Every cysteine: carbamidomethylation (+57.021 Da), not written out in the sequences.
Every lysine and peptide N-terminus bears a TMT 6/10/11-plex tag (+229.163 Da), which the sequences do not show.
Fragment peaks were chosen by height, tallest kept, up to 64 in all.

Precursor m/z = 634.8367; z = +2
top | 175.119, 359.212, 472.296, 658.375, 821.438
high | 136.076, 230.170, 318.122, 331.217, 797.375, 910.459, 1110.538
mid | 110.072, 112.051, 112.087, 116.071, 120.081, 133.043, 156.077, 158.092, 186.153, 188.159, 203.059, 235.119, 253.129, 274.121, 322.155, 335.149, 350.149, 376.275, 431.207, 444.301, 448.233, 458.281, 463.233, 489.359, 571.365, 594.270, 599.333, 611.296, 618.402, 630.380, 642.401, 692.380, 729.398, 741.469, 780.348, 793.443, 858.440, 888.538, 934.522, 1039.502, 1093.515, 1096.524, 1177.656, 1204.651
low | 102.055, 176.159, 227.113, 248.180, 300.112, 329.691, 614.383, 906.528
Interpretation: EIWYLCR - high, 99%
Calculated monoisotopic mass: 1267.6586 Da
Mass error: +0.2 ppm
Matched intensity: 71%
Backbone bonds with an ion: 6 of 6
From protein: 1,4-dihydroxy-2-naphthoyl-CoA synthase (menB, Q99V48)
Protein positions: 170-176
Observed mass: 1267.659 Da
Fragment annotation: y1 at 175.119, y2 at 335.149, y3 at 448.233, y4 at 611.296, y5 at 797.375, y6 at 910.459, b1 at 359.212, b2 at 472.296, b3 at 658.375, b4 at 821.438, b5 at 934.522, y1-NH3 at 158.092, y2-NH3 at 318.122, y3-NH3 at 431.207, y4-NH3 at 594.270, y5-NH3 at 780.348, a1 at 331.217, a2 at 444.301, a3 at 630.380, a4 at 793.443, a5 at 906.528, internal LC at 274.121, internal WY-CO at 322.155, internal WY at 350.149, internal IWY at 463.233, E immonium at 102.055, R-NH3 immonium at 112.087, C(cam) immonium at 133.043, Y immonium at 136.076, whole tag at 230.170

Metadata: This sample is of Staphylococcus aureus origin. Sample conditions: tmt mix: ticagrelor doses and temperatures (2D thermal proteome profiling). The peptides come from proteins digested with trypsin. Instrument = Q Exactive.